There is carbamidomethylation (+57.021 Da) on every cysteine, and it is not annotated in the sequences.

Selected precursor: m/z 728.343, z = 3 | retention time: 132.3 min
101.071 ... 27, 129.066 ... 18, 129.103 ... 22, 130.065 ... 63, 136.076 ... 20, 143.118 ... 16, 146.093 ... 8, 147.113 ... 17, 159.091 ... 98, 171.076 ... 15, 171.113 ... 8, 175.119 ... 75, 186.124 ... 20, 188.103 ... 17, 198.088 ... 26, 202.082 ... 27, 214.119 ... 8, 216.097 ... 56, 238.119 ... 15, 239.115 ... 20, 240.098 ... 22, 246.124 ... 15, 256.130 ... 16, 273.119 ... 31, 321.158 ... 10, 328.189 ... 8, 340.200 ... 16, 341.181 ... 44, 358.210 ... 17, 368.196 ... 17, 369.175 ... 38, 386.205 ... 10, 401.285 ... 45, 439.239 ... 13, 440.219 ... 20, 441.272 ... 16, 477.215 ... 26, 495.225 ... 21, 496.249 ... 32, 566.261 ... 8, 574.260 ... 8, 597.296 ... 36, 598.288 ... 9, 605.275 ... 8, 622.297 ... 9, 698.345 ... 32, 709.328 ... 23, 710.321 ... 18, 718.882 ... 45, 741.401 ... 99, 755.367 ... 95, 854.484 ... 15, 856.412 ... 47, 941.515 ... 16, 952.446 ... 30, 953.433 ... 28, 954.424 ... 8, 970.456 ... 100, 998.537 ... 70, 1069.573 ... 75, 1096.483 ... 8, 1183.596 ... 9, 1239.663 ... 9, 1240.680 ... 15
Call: QQGPTQSWSNVNTGTTGTYR [fairly confident]
PTMs: none | Source protein: Uncharacterized protein (TRIADDRAFT_62006, B3SCK6) | Order taken from the database: Q1-V11, G17-Y19
Labelled peaks:
ion	m/z
a1	101.071
imm Y	136.076
imm W	159.091
y1	175.119
NV-CO internal	186.124
QS-CO internal	188.103
QS-H2O internal	198.088
SN internal	202.082
NV internal	214.119
QS internal	216.097
GPT-H2O internal	238.119
b2-H2O	239.115
b2-NH3	240.098
GPT internal	256.130
NTG internal	273.119
y2-NH3	321.158
y9-NH3(2+)	477.215
b5-NH3	495.225
y4	496.249
y5	597.296
b6-H2O	622.297
y6	698.345
b7-H2O	709.328
y7	755.367
y8	856.412
y9-H2O	952.446
y9-NH3	953.433
y9	970.456
b10-H2O	1096.483

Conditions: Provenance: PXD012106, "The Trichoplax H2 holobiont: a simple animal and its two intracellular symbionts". The sample material stems from Trichoplax sp. H2. Recorded for this sample: material: whole animals. Proteins were cut into peptides with trypsin. Fragmentation was carried out by HCD, with Q Exactive as the instrument.